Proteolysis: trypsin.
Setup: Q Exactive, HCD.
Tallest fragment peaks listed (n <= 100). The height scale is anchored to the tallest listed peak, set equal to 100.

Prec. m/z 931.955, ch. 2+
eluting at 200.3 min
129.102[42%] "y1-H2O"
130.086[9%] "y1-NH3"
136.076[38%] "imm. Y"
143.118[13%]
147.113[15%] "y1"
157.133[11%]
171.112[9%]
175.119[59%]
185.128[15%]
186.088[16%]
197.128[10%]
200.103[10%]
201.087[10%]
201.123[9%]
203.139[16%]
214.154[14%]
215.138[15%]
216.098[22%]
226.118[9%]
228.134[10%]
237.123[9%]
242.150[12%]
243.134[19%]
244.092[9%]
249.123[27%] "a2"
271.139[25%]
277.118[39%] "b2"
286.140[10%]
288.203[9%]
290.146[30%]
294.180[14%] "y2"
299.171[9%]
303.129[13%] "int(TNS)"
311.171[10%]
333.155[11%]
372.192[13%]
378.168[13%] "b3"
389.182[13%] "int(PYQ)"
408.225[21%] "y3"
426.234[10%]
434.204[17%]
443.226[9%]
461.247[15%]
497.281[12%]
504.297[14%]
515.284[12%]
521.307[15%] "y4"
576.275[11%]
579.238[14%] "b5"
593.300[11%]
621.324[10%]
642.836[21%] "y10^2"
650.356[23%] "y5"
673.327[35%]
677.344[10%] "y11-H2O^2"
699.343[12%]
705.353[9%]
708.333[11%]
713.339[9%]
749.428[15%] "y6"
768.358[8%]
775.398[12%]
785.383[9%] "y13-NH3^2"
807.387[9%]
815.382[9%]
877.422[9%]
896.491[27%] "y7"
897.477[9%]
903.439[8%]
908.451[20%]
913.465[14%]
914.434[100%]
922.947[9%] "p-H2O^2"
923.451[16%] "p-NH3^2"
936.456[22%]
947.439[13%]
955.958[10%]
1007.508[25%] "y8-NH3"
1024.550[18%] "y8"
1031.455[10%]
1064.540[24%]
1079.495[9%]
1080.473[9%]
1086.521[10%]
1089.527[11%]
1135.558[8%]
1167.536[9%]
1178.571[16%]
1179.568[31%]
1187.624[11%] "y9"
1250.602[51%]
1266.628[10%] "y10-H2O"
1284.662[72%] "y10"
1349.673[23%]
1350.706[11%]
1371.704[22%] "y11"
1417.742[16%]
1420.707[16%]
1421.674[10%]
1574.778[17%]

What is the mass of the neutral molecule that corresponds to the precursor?
Applying (m/z − 1.00728) × 2 yields 1861.895 Da.

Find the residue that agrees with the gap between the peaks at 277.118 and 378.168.
Measured gap 101.050 versus residue mass 101.048: a match to threonine (T).

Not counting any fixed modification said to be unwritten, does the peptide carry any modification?
No.

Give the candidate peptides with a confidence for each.
* FETNSPYQFVELNFK [0.99]

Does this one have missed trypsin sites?
None present.

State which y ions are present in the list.
y1, y2, y3, y4, y5, y6, y7, y8, y9, y10 and y11.

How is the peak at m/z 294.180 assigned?
For m/z 294.180, the assignment is y2: the last 2 residues (FK), charge 1+.

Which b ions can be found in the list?
b2, b3 and b5.